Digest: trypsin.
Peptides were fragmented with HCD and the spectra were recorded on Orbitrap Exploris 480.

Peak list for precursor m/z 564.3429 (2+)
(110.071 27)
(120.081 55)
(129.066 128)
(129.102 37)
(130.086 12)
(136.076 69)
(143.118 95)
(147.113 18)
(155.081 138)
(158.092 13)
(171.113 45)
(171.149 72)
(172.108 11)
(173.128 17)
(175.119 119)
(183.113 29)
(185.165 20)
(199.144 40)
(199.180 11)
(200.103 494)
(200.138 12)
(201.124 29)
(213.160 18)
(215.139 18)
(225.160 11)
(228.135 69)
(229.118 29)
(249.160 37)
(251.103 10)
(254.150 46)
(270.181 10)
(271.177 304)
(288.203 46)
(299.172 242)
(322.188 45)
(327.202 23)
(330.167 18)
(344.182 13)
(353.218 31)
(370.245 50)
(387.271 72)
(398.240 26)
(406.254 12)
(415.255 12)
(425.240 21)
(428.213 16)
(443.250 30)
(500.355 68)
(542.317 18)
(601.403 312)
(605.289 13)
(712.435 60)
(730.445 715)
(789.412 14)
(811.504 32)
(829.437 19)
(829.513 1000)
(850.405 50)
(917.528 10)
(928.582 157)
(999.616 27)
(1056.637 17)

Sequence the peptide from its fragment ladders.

The uncharged mass of the precursor at m/z 564.3429 (2+) is 1126.671 Da.

In the y series, reading runs from the C-terminus and begins at water plus a proton (19.018):
y1 175.119: +156.101 = R
y2 288.203: +113.084 = L/I
y3 387.271: +99.068 = V
y4 500.355: +113.084 = L/I
y5 601.403: +101.048 = T
y6 730.445: +129.042 = E
y7 829.513: +99.068 = V
y8 928.582: +99.069 = V
y9 999.616: +71.034 = A
y10 1056.637: +57.021 = G
Step from the final y ion to the whole peptide (MH+): 71.04 = A

Series: b; read from: N-terminus; start: a proton (1.007):
b(n) 129.066: +128.059 = a gap that fits Q, or A + G (order open)
b(n) 200.103: +71.037 = A
b(n) 299.172: +99.069 = V
b(n) 398.240: +99.068 = V

The peptide in the match is AGAVVETLVIR, at 1126.671 Da by calculation. These steps cannot tell L from I.

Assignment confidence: firm
Identified fragments:
* 175.12 = y1
* 288.20 = y2
* 387.27 = y3
* 500.36 = y4
* 601.40 = y5
* 730.45 = y6
* 829.51 = y7
* 928.58 = y8
* 999.62 = y9
* 1056.64 = y10
* 129.07 = b2
* 200.10 = b3
* 299.17 = b4
* 398.24 = b5
* 158.09 = y1-NH3
* 271.18 = y2-NH3
* 370.25 = y3-NH3
* 712.44 = y6-H2O
* 811.50 = y7-H2O
* 406.25 = y7-H2O++
* 172.11 = a3
* 143.12 = internal-AV-CO
* 171.11 = internal-AV
* 171.15 = internal-VV-CO
* 185.17 = internal-LV-CO
* 199.14 = internal-VV
* 201.12 = internal-VE-CO
* 213.16 = internal-LV
* 215.14 = internal-TL
* 228.14 = internal-GAV
* 229.12 = internal-VE
* 270.18 = internal-AVV
* 327.20 = internal-GAVV
* 330.17 = internal-VET
* 344.18 = internal-ETL
* 443.25 = internal-VETL